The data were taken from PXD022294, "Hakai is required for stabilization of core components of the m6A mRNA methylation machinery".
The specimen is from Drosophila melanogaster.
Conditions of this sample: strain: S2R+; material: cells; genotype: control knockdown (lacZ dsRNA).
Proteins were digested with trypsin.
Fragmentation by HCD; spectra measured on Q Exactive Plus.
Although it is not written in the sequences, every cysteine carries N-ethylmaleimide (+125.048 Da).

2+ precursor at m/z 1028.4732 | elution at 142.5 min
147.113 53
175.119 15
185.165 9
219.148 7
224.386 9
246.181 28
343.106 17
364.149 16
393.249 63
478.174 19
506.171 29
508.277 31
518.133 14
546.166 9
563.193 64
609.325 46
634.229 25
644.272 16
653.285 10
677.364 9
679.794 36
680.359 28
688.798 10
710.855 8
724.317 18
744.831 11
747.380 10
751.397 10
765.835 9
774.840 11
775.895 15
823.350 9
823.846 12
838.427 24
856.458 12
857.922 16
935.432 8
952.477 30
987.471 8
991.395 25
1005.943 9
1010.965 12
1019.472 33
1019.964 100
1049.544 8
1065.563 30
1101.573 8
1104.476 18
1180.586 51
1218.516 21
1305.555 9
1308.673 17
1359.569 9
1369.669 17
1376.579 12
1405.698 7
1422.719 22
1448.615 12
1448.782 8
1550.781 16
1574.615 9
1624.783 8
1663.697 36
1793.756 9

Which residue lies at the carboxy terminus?
Lysine [K].

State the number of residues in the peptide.
The peptide has 18 residues.

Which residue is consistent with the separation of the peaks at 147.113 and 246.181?
They sit 99.068 apart, and that matches valine (V) (residue mass 99.068).

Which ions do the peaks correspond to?
y1 +K = 147.113 | y2 +V = 246.181 | y3 +F = 393.249 | y4 +D = 508.277 | y5 +T = 609.325 | y6 +A = 680.359 | y7 +A = 751.397 | y8 +S = 838.427 | y9 +N = 952.477 | y10 +L = 1065.563 | y11 +D = 1180.586 | y12 +K = 1308.673 | y13 +N = 1422.719 | y14^2+ +A = 747.380 | y15 +G = 1550.781 | y15^2+ = 775.895 | b2 +CN = 343.106 | b3 +Y = 506.171 | b4 +G = 563.193 | b5 +A = 634.229 | b8 +NKD = 991.395 | b9 +L = 1104.476 | b10 +N = 1218.516 | b11 +S = 1305.555 | b11^2+ = 653.285 | b12 +A = 1376.579 | b12^2+ = 688.798 | b13^2+ +A = 724.317 | b14^2+ +T = 774.840 | b15 +D = 1663.697 | y13-NH3 = 1405.698 | b4-NH3 = 546.166 | b11-H2O^2+ = 644.272 | b12-NH3 = 1359.569 | b12-H2O^2+ = 679.794 | b14-H2O^2+ = 765.835 | b15-H2O^2+ = 823.350 | b15-NH3^2+ = 823.846 | b16-NH3 = 1793.756 | a3 = 478.174 | prec-H2O^2+ = 1019.472 | prec-NH3^2+ = 1019.964 | int TDF = 364.149

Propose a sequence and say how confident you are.
CNYGANKDLNSAATDFVK
Estimated probability: 99%
Alternative assignments: none

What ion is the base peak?
Peak at m/z 1019.964, assigned prec-NH3^2+: the whole peptide after loss of ammonia.

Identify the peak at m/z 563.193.
At m/z 563.193: b4, corresponding to the first 4 residues (CNYG), charge 1+.

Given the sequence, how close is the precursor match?
Taking 1028.4757 as the calculated m/z, the error equals -2.4 ppm.

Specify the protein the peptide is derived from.
Uncharacterized Golgi apparatus membrane protein-like protein CG5021 (CG5021, Q8IQC1), residues 177 to 194 (not unique: other genes encoding it, 1).